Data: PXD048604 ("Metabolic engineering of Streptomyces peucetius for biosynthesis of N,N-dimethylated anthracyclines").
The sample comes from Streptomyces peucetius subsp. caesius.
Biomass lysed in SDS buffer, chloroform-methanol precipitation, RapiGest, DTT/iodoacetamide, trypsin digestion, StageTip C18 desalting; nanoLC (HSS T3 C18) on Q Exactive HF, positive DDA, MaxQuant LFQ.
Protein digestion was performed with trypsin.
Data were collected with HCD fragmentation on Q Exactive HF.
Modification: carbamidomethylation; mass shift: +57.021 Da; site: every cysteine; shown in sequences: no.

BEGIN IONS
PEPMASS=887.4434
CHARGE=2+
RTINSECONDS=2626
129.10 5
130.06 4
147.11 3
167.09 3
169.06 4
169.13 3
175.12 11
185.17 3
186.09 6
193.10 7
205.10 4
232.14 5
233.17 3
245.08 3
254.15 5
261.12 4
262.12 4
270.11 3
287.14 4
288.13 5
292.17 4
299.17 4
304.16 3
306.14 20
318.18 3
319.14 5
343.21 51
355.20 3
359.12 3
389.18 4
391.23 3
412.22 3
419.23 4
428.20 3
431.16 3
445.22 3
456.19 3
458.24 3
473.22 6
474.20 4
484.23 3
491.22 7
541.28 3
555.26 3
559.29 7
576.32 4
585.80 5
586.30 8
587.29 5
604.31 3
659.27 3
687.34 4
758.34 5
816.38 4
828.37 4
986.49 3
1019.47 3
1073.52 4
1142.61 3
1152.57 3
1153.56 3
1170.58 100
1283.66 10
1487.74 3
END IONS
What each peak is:
| m/z | ion |
|---|---|
| 1170.58 | y11 |
| 343.21 | y3 |
| 306.14 | int(TGF) |
| 175.12 | y1 |
| 1283.66 | y12 |
| 586.30 | b6-H2O |
| 559.29 | y5 |
| 491.22 | b5 |
| 186.09 | b2 |
| 473.22 | b5-H2O |
| 585.80 | y11²⁺ |
| 288.13 | int(TGF-H2O) |
| 587.29 | b6-NH3 |
| 419.23 | int(TGFI) |
| 474.20 | b5-NH3 |
| 576.32 | a6 |
| 816.38 | y7 |
| 1073.52 | y10 |
| 287.14 | b3 |
| 205.10 | int(GF) |
| 169.06 | b2-NH3 |
| 687.34 | y6 |
| 318.18 | int(GFI) |
| 1153.56 | y11-NH3 |
| 604.31 | b6 |
| 458.24 | y4 |
| 986.49 | y9 |
| 541.28 | y5-H2O |
| 1487.74 | y14 |
| 355.20 | int(IPSG) |
| 1152.57 | y11-H2O |
| 270.11 | b3-NH3 |
Candidate: GQTGFIPSGIEQTDPAR (0.99)
Modified residues: none; Precursor mass error: +1.6 ppm; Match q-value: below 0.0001; From protein: cytochrome-c oxidase (coxB, A0ABY6I3Y4)